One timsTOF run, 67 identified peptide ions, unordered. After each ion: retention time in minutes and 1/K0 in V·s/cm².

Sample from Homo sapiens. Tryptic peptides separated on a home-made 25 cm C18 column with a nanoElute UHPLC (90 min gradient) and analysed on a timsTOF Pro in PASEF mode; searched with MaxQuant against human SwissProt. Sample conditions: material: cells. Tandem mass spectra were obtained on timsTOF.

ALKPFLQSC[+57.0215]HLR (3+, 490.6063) RT 29.5 min; 1/K0 = 0.812
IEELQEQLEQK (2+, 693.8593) RT 32.7 min; 1/K0 = 0.989
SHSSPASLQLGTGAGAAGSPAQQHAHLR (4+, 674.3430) RT 23.6 min; 1/K0 = 0.951
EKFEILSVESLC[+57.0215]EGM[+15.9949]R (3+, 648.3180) RT 59.4 min; 1/K0 = 0.862
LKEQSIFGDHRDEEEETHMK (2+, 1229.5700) RT 20.0 min; 1/K0 = 1.269
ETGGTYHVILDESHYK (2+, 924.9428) RT 31.3 min; 1/K0 = 1.149
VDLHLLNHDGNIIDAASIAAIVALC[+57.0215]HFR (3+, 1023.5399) RT 89.7 min; 1/K0 = 1.259
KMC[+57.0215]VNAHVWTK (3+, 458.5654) RT 19.4 min; 1/K0 = 0.796
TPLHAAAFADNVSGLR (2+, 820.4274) RT 42.7 min; 1/K0 = 1.072
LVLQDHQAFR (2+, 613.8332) RT 26.7 min; 1/K0 = 0.962
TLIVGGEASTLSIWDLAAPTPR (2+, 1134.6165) RT 85.4 min; 1/K0 = 1.254
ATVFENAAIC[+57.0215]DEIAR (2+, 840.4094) RT 54.2 min; 1/K0 = 1.077
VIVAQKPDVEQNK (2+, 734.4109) RT 14.6 min; 1/K0 = 1.031
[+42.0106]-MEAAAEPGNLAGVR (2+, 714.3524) RT 53.6 min; 1/K0 = 1.044
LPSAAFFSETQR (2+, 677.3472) RT 51.7 min; 1/K0 = 0.984
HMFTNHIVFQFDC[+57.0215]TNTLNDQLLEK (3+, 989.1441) RT 68.4 min; 1/K0 = 1.062
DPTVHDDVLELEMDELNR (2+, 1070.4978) RT 67.9 min; 1/K0 = 1.214
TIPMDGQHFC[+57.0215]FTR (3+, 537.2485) RT 44.8 min; 1/K0 = 0.894
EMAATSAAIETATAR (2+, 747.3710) RT 33.9 min; 1/K0 = 1.018
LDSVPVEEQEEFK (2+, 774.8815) RT 39.1 min; 1/K0 = 1.036
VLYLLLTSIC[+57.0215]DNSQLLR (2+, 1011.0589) RT 87.3 min; 1/K0 = 1.222
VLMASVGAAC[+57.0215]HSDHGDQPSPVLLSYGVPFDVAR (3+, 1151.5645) RT 74.1 min; 1/K0 = 1.267
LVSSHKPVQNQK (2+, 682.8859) RT 6.5 min; 1/K0 = 0.992
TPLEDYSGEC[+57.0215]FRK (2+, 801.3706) RT 30.5 min; 1/K0 = 1.077
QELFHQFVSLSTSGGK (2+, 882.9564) RT 55.2 min; 1/K0 = 1.112
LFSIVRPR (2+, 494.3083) RT 35.3 min; 1/K0 = 0.877
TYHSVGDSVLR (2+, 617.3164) RT 19.8 min; 1/K0 = 0.949
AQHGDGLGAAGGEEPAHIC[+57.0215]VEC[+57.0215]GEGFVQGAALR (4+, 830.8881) RT 51.1 min; 1/K0 = 1.081
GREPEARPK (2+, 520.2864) RT 6.2 min; 1/K0 = 0.853
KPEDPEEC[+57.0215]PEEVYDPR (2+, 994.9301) RT 27.0 min; 1/K0 = 1.124
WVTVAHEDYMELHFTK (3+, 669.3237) RT 53.7 min; 1/K0 = 0.940
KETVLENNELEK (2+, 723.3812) RT 18.7 min; 1/K0 = 1.010
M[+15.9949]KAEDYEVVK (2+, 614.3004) RT 13.5 min; 1/K0 = 0.909
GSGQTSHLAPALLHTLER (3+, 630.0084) RT 44.0 min; 1/K0 = 0.936
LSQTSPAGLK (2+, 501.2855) RT 15.4 min; 1/K0 = 0.840
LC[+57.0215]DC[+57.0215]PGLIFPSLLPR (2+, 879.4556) RT 84.0 min; 1/K0 = 1.143
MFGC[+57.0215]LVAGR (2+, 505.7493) RT 42.8 min; 1/K0 = 0.828
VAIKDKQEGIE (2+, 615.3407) RT 11.8 min; 1/K0 = 0.955
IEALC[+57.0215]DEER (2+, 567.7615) RT 19.3 min; 1/K0 = 0.919
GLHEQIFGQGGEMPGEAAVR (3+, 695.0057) RT 46.0 min; 1/K0 = 0.895
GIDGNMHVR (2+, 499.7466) RT 12.4 min; 1/K0 = 0.862
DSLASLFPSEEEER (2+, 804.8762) RT 62.4 min; 1/K0 = 1.054
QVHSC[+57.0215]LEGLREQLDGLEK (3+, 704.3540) RT 48.8 min; 1/K0 = 0.983
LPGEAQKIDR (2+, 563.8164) RT 14.9 min; 1/K0 = 0.929
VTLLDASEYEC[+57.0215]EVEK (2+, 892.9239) RT 55.5 min; 1/K0 = 1.114
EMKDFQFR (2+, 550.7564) RT 28.9 min; 1/K0 = 0.880
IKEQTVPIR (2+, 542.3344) RT 14.8 min; 1/K0 = 0.875
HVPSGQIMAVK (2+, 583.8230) RT 20.4 min; 1/K0 = 0.932
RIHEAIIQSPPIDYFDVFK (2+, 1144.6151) RT 74.6 min; 1/K0 = 1.284
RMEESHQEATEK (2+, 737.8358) RT 6.4 min; 1/K0 = 0.978
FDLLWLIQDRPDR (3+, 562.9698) RT 83.8 min; 1/K0 = 0.857
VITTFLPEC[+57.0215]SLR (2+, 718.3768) RT 62.1 min; 1/K0 = 0.996
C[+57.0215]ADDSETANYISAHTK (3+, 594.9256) RT 21.4 min; 1/K0 = 0.931
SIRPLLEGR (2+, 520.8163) RT 25.2 min; 1/K0 = 0.891
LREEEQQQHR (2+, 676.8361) RT 6.3 min; 1/K0 = 0.943
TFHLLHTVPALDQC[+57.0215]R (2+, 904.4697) RT 45.8 min; 1/K0 = 1.132
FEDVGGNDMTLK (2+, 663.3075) RT 36.3 min; 1/K0 = 0.959
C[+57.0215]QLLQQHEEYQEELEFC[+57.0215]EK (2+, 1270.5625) RT 47.7 min; 1/K0 = 1.323
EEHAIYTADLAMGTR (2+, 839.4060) RT 39.8 min; 1/K0 = 1.080
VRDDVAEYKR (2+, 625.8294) RT 8.0 min; 1/K0 = 0.955
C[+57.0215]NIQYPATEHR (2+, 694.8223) RT 14.6 min; 1/K0 = 0.972
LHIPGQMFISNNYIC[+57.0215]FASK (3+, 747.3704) RT 73.5 min; 1/K0 = 0.911
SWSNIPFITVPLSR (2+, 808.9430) RT 83.7 min; 1/K0 = 1.047
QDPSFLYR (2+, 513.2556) RT 47.0 min; 1/K0 = 0.849
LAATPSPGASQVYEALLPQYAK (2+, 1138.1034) RT 72.6 min; 1/K0 = 1.282
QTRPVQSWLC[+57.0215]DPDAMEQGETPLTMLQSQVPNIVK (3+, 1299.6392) RT 84.3 min; 1/K0 = 1.202
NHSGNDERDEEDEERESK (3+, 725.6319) RT 6.5 min; 1/K0 = 0.906